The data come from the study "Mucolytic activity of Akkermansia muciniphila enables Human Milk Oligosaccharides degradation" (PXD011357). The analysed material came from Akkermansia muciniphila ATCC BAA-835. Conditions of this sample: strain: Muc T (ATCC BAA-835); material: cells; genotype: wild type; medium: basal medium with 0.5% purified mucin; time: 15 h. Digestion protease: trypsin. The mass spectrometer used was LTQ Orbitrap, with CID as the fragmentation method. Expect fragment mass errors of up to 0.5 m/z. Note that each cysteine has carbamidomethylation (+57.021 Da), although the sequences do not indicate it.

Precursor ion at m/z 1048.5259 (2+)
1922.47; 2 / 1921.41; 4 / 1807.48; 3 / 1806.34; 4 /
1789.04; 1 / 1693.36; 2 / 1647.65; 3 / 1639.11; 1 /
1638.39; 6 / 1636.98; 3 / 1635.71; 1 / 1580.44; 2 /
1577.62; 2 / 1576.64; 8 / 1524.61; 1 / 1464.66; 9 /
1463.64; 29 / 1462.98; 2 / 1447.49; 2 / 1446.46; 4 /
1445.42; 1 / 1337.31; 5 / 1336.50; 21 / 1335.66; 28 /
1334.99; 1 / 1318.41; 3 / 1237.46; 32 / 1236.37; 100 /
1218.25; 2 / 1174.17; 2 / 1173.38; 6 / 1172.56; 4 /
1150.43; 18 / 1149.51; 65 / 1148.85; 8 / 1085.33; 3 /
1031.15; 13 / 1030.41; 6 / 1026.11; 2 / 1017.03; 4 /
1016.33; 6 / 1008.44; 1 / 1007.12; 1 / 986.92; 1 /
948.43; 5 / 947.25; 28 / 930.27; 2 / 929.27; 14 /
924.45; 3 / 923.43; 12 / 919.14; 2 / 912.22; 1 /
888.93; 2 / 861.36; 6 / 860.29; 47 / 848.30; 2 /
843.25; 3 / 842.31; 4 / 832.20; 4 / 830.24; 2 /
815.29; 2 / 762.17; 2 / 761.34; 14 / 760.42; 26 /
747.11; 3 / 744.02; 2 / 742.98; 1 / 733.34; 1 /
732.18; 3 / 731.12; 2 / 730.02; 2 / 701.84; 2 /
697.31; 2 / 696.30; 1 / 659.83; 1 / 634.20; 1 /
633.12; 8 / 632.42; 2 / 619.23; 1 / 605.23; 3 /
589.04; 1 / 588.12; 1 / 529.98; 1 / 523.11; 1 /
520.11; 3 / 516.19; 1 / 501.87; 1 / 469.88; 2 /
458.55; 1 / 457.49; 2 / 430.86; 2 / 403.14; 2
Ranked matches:
#1 YGVEAIQVSPEYPM[Oxidation]LIDR [0.99]
Calculated mass: 2095.0296 Da
Error: +3.7 ppm
Matched intensity: 73%
Observed mass: 2095.037 Da
Order not shown by the fragments: Y1-E4, P10-E11, P13-R18
Explained peaks:
| m/z | ion |
|---|---|
| 760.42 | y6 |
| 923.43 | y7 |
| 1149.51 | y9 |
| 1236.37 | y10 |
| 1335.66 | y11 |
| 1463.64 | y12 |
| 732.18 | y12²⁺ |
| 1576.64 | y13 |
| 1647.65 | y14 |
| 520.11 | b5 |
| 633.12 | b6 |
| 860.29 | b8 |
| 947.25 | b9 |
| 1173.38 | b11 |
| 1446.46 | y12-NH3 |
| 815.29 | y14-H2O²⁺ |
| 842.31 | b8-H2O |
| 929.27 | b9-H2O |
| 605.23 | a6 |
| 832.20 | a8 |
| 1016.33 | a10 |
| 634.20 | b6 isotope |
| 861.36 | b8 isotope |
| 924.45 | y7 isotope |
| 948.43 | b9 isotope |
| 1150.43 | y9 isotope |
| 1237.46 | y10 isotope |
| 1447.49 | y12-NH3 isotope |
| 1464.66 | y12 isotope |
| 1577.62 | y13 isotope |